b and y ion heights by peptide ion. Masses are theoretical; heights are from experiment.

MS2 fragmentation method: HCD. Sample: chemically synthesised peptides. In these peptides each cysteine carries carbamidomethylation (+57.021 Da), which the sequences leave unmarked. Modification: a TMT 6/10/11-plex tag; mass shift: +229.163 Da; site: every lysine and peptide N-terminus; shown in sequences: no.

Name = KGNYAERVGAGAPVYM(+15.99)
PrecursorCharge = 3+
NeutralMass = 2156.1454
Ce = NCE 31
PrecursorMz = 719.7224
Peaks
166.053 ... 649 [y1]
294.218 ... 20 [b1++]
329.117 ... 999 [y2]
379.750 ... 30 [b3++]
496.800 ... 30 [b5++]
525.238 ... 190 [y4]
561.321 ... 30 [b6++]
587.428 ... 20 [b1]
639.372 ... 30 [b7++]
688.906 ... 20 [b8++]
717.417 ... 20 [b9++]
752.935 ... 40 [b10++]
781.446 ... 110 [b11++]
816.965 ... 569 [b12++]
865.491 ... 170 [b13++]
915.025 ... 839 [b14++]
996.557 ... 190 [b15++]
END

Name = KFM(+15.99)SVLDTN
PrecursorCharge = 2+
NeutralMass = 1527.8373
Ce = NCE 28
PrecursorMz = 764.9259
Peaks
133.061 ... 70 [y1]
234.108 ... 80 [y2]
349.135 ... 20 [y3]
462.219 ... 30 [y4]
484.786 ... 50 [b4++]
534.320 ... 260 [b5++]
587.428 ... 60 [b1]
590.862 ... 280 [b6++]
648.375 ... 999 [b7++]
698.899 ... 330 [b8++]
881.532 ... 20 [b3]
968.564 ... 10 [b4]
1067.632 ... 40 [b5]
1180.716 ... 30 [b6]
1295.743 ... 20 [b7]
END

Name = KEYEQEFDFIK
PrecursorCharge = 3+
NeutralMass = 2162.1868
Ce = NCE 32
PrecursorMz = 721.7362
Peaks
294.218 ... 40 [b1++]
358.739 ... 180 [b2++]
376.231 ... 40 [y4++]
376.276 ... 519 [y1]
440.271 ... 90 [b3++]
489.360 ... 350 [y2]
504.792 ... 390 [b4++]
568.821 ... 410 [b5++]
633.343 ... 739 [b6++]
636.428 ... 519 [y3]
706.877 ... 260 [b7++]
751.455 ... 350 [y4]
764.390 ... 999 [b8++]
837.924 ... 220 [b9++]
879.534 ... 30 [b3]
894.466 ... 110 [b10++]
898.524 ... 250 [y5]
1008.577 ... 60 [b4]
1027.566 ... 100 [y6]
1155.625 ... 50 [y7]
1265.678 ... 30 [b6]
1527.773 ... 40 [b8]
END

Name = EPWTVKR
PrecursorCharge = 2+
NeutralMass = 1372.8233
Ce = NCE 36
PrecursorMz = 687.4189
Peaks
175.119 ... 220 [y1]
359.213 ... 849 [b1]
456.266 ... 40 [b2]
459.790 ... 10 [y5++]
508.316 ... 679 [y6++]
532.377 ... 20 [y2]
600.363 ... 80 [b6++]
631.445 ... 30 [y3]
642.345 ... 40 [b3]
732.493 ... 50 [y4]
743.393 ... 40 [b4]
842.461 ... 60 [b5]
918.572 ... 30 [y5]
1015.625 ... 999 [y6]
END

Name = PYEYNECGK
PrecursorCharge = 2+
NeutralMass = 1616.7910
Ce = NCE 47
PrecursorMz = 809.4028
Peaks
327.223 ... 130 [b1]
376.276 ... 290 [y1]
433.297 ... 420 [y2]
490.286 ... 579 [b2]
593.328 ... 390 [y3]
619.329 ... 999 [b3]
722.370 ... 130 [y4]
782.392 ... 190 [b4]
836.413 ... 140 [y5]
896.435 ... 220 [b5]
999.477 ... 80 [y6]
1025.478 ... 50 [b6]
END

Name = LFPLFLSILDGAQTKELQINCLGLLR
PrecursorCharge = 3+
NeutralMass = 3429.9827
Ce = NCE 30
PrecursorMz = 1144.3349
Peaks
175.119 ... 113 [y1]
288.203 ... 32 [y2]
343.254 ... 403 [b1]
458.309 ... 32 [y4]
490.323 ... 628 [b2]
571.393 ... 16 [y5]
587.375 ... 16 [b3]
700.460 ... 97 [b4]
731.423 ... 32 [y6]
843.500 ... 32 [y12++]
845.466 ... 97 [y7]
847.528 ... 129 [b5]
894.024 ... 81 [y13++]
958.053 ... 64 [y14++]
958.550 ... 113 [y8]
960.612 ... 97 [b6]
993.572 ... 48 [y15++]
1022.083 ... 999 [y16++]
1047.644 ... 81 [b7]
1052.135 ... 81 [b15++]
1079.596 ... 129 [y17++]
1086.609 ... 113 [y9]
1116.656 ... 145 [b16++]
1136.138 ... 129 [y18++]
1160.728 ... 48 [b8]
1173.198 ... 97 [b17++]
1192.680 ... 48 [y19++]
1199.693 ... 113 [y10]
1236.196 ... 193 [y20++]
1237.227 ... 97 [b18++]
1273.812 ... 48 [b9]
1292.738 ... 129 [y21++]
1293.769 ... 113 [b19++]
1328.735 ... 81 [y11]
1350.791 ... 48 [b20++]
1366.273 ... 113 [y22++]
1388.839 ... 322 [b10]
1422.815 ... 48 [y23++]
1430.806 ... 32 [b21++]
1471.341 ... 709 [y24++]
1487.348 ... 32 [b22++]
1515.859 ... 16 [b23++]
1516.898 ... 32 [b12]
1544.875 ... 258 [y25++]
1572.401 ... 32 [b24++]
1628.943 ... 64 [b25++]
1787.041 ... 16 [y13]
END

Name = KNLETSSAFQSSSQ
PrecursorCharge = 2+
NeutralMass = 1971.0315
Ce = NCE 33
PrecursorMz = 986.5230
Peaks
147.076 ... 220 [y1]
234.108 ... 260 [y2]
321.140 ... 60 [y3]
408.173 ... 100 [y4]
536.231 ... 90 [y5]
587.428 ... 100 [b1]
609.858 ... 350 [b7++]
645.377 ... 739 [b8++]
683.299 ... 60 [y6]
701.471 ... 60 [b2]
718.911 ... 659 [b9++]
754.337 ... 10 [y7]
782.940 ... 999 [b10++]
814.555 ... 70 [b3]
826.456 ... 420 [b11++]
869.972 ... 160 [b12++]
913.488 ... 150 [b13++]
943.598 ... 150 [b4]
1044.645 ... 80 [b5]
1131.677 ... 70 [b6]
1218.709 ... 100 [b7]
1289.747 ... 180 [b8]
1436.815 ... 150 [b9]
1564.874 ... 60 [b10]
1651.906 ... 20 [b11]
END

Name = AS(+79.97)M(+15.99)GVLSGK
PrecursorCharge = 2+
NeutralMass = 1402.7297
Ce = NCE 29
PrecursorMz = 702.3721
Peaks
301.207 ... 739 [b1]
376.276 ... 989 [y1]
433.297 ... 519 [y2]
468.206 ... 539 [b2]
520.329 ... 799 [y3]
633.413 ... 999 [y4]
732.482 ... 250 [y5]
771.331 ... 390 [b5]
789.503 ... 380 [y6]
884.415 ... 140 [b6]
936.539 ... 320 [y7]
END

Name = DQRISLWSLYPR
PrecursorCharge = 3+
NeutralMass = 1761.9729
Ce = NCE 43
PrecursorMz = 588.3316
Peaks
175.119 ... 420 [y1]
272.172 ... 400 [y2]
315.182 ... 260 [b3++]
345.197 ... 999 [b1]
371.724 ... 30 [b4++]
415.240 ... 100 [b5++]
435.235 ... 170 [y3]
471.782 ... 120 [b6++]
473.256 ... 140 [b2]
548.319 ... 140 [y4]
564.822 ... 170 [b7++]
608.338 ... 480 [b8++]
629.357 ... 20 [b3]
635.351 ... 390 [y5]
645.870 ... 20 [y10++]
664.880 ... 100 [b9++]
709.899 ... 420 [y11++]
742.441 ... 10 [b4]
746.411 ... 20 [b10++]
794.938 ... 20 [b11++]
821.430 ... 260 [y6]
829.473 ... 10 [b5]
934.515 ... 70 [y7]
942.557 ... 20 [b6]
1021.547 ... 140 [y8]
1128.636 ... 10 [b7]
1134.631 ... 80 [y9]
1215.668 ... 30 [b8]
END

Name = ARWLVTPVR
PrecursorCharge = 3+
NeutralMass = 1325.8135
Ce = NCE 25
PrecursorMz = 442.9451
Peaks
175.119 ... 759 [y1]
186.124 ... 50 [y3++]
229.158 ... 250 [b2++]
236.648 ... 50 [y4++]
322.198 ... 110 [b3++]
371.240 ... 180 [y3]
378.740 ... 100 [b4++]
428.274 ... 839 [b5++]
472.288 ... 300 [y4]
478.798 ... 480 [b6++]
527.324 ... 140 [b7++]
571.356 ... 280 [y5]
576.858 ... 999 [b8++]
684.440 ... 70 [y6]
870.520 ... 150 [y7]
END

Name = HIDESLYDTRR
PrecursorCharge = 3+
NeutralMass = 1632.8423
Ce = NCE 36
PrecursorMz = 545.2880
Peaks
166.114 ... 30 [y2++]
175.119 ... 579 [y1]
184.118 ... 30 [b1++]
216.638 ... 999 [y3++]
240.660 ... 20 [b2++]
274.151 ... 60 [y4++]
298.174 ... 400 [b3++]
331.220 ... 20 [y2]
355.683 ... 100 [y5++]
362.695 ... 240 [b4++]
367.229 ... 410 [b1]
406.211 ... 260 [b5++]
412.225 ... 50 [y6++]
432.268 ... 160 [y3]
455.741 ... 280 [y7++]
462.753 ... 20 [b6++]
480.313 ... 160 [b2]
520.262 ... 480 [y8++]
547.295 ... 90 [y4]
577.775 ... 60 [y9++]
595.340 ... 539 [b3]
634.318 ... 140 [y10++]
710.358 ... 110 [y5]
724.383 ... 220 [b4]
730.373 ... 190 [b10++]
811.415 ... 300 [b5]
823.442 ... 20 [y6]
910.474 ... 30 [y7]
924.499 ... 110 [b6]
1039.517 ... 40 [y8]
1087.562 ... 20 [b7]
1154.544 ... 20 [y9]
1202.589 ... 240 [b8]
1267.628 ... 20 [y10]
END

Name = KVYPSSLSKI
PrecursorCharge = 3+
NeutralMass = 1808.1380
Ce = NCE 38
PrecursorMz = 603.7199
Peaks
294.218 ... 250 [b1++]
343.752 ... 609 [b2++]
425.284 ... 999 [b3++]
473.810 ... 30 [b4++]
480.800 ... 60 [y7++]
489.360 ... 100 [y2]
517.326 ... 150 [b5++]
560.842 ... 170 [b6++]
562.332 ... 10 [y8++]
576.392 ... 250 [y3]
587.428 ... 100 [b1]
617.384 ... 80 [b7++]
660.900 ... 40 [b8++]
686.497 ... 70 [b2]
689.476 ... 70 [y4]
776.508 ... 80 [y5]
849.560 ... 70 [b3]
863.540 ... 90 [y6]
960.593 ... 290 [y7]
1120.677 ... 20 [b6]
1123.656 ... 60 [y8]
1222.724 ... 20 [y9]
1233.761 ... 10 [b7]
END

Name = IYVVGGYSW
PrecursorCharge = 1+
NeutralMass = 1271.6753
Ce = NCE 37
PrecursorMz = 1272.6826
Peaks
205.097 ... 20 [y1]
292.129 ... 30 [y2]
343.254 ... 589 [b1]
506.318 ... 999 [b2]
605.386 ... 559 [b3]
704.454 ... 170 [b4]
761.476 ... 120 [b5]
818.497 ... 130 [b6]
981.561 ... 30 [b7]
1068.593 ... 10 [b8]
END

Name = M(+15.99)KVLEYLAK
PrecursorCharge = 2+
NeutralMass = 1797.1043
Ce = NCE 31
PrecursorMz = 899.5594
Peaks
376.276 ... 999 [y1]
377.206 ... 120 [b1]
447.313 ... 749 [y2]
538.333 ... 40 [b5++]
560.397 ... 360 [y3]
619.865 ... 100 [b6++]
676.407 ... 170 [b7++]
711.460 ... 390 [y8++]
723.460 ... 699 [y4]
734.464 ... 140 [b2]
833.532 ... 240 [b3]
852.503 ... 370 [y5]
946.616 ... 170 [b4]
965.587 ... 529 [y6]
1064.655 ... 290 [y7]
1075.659 ... 310 [b5]
1238.722 ... 220 [b6]
1351.806 ... 270 [b7]
1421.913 ... 200 [y8]
1422.843 ... 400 [b8]
END